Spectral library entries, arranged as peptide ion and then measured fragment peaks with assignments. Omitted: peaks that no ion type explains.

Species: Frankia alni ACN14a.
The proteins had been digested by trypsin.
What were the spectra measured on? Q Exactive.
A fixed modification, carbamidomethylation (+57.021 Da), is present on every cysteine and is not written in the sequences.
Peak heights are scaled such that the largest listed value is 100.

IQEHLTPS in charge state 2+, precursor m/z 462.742
70.066 | 45 Imm-P
84.045 | 1 Imm-E-H2O
86.097 | 72 Imm-L/I
101.071 | 2 Imm-Q
110.072 | 8 Imm-H
185.092 | 4 y2-H2O
203.103 | 100 y2
225.124 | 3 b2-NH3
242.150 | 5 b2
304.149 | 4 y3
334.188 | 3 internal HLT-H2O
352.199 | 3 internal HLT
362.185 | 1 internal EHL-H2O
371.192 | 3 b3
380.193 | 8 internal EHL
395.167 | 3 internal QEH
480.256 | 4 a4
481.243 | 6 internal EHLT
491.225 | 3 b4-NH3
508.251 | 13 b4
621.336 | 6 b5
694.387 | 1 a6
704.375 | 6 b6-H2O
722.382 | 7 b6
Conf.: 99%

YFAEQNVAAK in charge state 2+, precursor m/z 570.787
84.045 | 6 Imm-E-H2O
84.082 | 12 Imm-K-NH3
101.071 | 6 Imm-Q
102.055 | 3 Imm-E
120.081 | 37 Imm-F
129.102 | 24 y1-H2O
130.086 | 8 y1-NH3
136.076 | 100 Imm-Y
147.113 | 14 y1
218.150 | 5 y2
283.144 | 72 a2
289.187 | 11 y3
311.138 | 17 b2
382.180 | 3 b3
388.253 | 2 y4
502.296 | 6 y5
630.354 | 9 y6
759.403 | 17 y7
830.438 | 41 y8
977.508 | 8 y9
Conf.: 99%

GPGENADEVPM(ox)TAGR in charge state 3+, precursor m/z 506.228
112.087 | 6 Imm-R-NH3
127.087 | 6 a2
155.081 | 6 b2
158.092 | 10 y1-NH3
175.119 | 83 y1
212.101 | 4 b3
232.141 | 6 y2
292.661 | 33 y6-CH4SO(2+)
303.177 | 6 y3
315.654 | 15 y6-H2O(2+)
323.140 | 6 b4-H2O
324.660 | 100 y6(2+)
341.144 | 4 b4
404.221 | 33 y4
487.264 | 20 y5-CH4SO
509.205 | 4 b6-NH3
551.259 | 21 y5
584.317 | 78 y6-CH4SO
641.254 | 14 b7
648.312 | 56 y6
752.282 | 10 b8-H2O
753.277 | 11 b8-NH3
770.285 | 20 b8
Conf.: 99%

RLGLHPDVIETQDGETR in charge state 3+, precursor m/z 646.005
175.119 | 25 y1
185.092 | 4 internal PD-CO
207.125 | 3 internal HP-CO
213.087 | 28 internal PD
235.120 | 15 internal HP
276.167 | 19 y2
289.181 | 9 b5(2+)
312.155 | 24 internal PDV
395.222 | 100 b7(2+)
403.143 | 4 internal DGET
412.301 | 5 a4
425.237 | 5 internal PDVI
440.297 | 15 b4
444.756 | 49 b8(2+)
462.231 | 26 y4
463.228 | 5 internal LHPD
501.298 | 13 b9(2+)
549.362 | 23 a5
560.330 | 3 b5-NH3
565.820 | 10 b10(2+)
577.255 | 16 y5
577.353 | 67 b5
639.998 | 3 p-H2O(3+)
640.328 | 7 p-NH3(3+)
680.327 | 3 y12(2+)
688.291 | 4 y6-NH3
705.316 | 13 y6
789.442 | 11 b7
806.365 | 38 y7
917.394 | 11 y8-H2O
935.408 | 52 y8
1048.490 | 31 y9
1147.565 | 12 y10
1262.580 | 6 y11
1359.638 | 8 y12
Conf.: 90%